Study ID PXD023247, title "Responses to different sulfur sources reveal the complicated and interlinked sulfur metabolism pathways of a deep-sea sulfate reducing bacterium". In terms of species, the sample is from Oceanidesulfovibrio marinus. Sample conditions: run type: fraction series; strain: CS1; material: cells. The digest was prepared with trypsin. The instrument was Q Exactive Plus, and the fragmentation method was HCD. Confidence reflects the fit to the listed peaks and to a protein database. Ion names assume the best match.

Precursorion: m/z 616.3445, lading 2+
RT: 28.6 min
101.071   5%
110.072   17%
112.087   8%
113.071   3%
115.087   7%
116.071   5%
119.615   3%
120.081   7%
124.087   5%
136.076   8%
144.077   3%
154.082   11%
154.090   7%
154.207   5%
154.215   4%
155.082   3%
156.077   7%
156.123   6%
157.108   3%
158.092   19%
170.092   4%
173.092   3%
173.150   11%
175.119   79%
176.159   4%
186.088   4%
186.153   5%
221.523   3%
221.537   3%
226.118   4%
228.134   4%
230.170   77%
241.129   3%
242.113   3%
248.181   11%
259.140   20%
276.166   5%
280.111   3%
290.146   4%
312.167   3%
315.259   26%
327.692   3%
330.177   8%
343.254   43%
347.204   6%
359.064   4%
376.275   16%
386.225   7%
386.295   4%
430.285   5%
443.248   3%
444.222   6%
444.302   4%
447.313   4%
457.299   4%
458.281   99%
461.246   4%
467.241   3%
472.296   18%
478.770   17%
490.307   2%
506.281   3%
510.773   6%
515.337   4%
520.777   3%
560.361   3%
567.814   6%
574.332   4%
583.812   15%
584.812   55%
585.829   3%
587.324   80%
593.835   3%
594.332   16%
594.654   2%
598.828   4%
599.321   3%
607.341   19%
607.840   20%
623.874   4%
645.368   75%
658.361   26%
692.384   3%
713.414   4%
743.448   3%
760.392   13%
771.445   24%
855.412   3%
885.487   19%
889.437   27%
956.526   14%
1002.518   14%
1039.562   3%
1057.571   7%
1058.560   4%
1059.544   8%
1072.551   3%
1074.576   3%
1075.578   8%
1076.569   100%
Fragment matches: 587.324 (b3), 175.119 (y1), 230.170 (tag ion), 645.368 (y6), 658.361 (b4), 259.140 (y2-17), 607.840 (prec-18^2 isotope), 158.092 (y1-17), 607.341 (prec-18^2), 956.526 (b7), 112.087 (immonium R-17), 1057.571 (b8), 276.166 (y2), 101.071 (immonium Q), 574.332 (y5), 157.108 (y1-18), 1039.562 (b8-18)
Call: [+229.1629]-DEIAAVQTR
Probability: 75%
Close rivals: none of these 25%
Neutral mass: 1230.674 Da